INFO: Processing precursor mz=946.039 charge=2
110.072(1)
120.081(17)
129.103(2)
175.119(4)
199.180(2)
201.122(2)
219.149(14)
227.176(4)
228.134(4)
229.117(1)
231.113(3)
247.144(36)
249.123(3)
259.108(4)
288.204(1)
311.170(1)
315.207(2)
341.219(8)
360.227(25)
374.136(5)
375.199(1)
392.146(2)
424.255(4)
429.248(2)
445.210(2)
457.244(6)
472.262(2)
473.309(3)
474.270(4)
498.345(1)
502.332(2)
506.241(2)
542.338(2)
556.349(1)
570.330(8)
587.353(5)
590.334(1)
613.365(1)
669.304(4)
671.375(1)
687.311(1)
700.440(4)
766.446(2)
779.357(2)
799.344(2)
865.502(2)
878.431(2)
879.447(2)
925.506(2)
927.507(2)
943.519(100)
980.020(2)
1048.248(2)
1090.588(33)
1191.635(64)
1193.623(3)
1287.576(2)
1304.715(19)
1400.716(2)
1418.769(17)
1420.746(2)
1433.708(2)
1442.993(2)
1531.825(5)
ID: FVLLNLTFPSQETIIR
Estimated confidence: 99%
Calculated monoisotopic mass: 1890.0615 Da
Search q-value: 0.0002
Order not shown by the fragments: F1-V2, P9-E12, T13-I14
Explained peaks:
943.52: y8
1191.64: y10
247.14: b2
1090.59: y9
360.23: b3
1304.72: y11
1418.77: y12
120.08: imm. F
219.15: a2
341.22: int. LLN
570.33: b5-NH3
1531.83: y13
587.35: b5
228.13: int. LN
175.12: y1
227.18: int. LL
700.44: b6
249.12: int. TF
473.31: b4
231.11: int. TF-H2O
502.33: y4
199.18: int. LL-CO
925.51: y8-H2O
472.26: y8++
613.37: y5-H2O
288.20: y2

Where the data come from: The origin of the sample is Drosophila melanogaster. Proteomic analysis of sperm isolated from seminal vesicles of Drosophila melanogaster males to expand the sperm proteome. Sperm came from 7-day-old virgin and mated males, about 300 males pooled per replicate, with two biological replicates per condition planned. The digest was prepared with trypsin. Instrument: Q Exactive.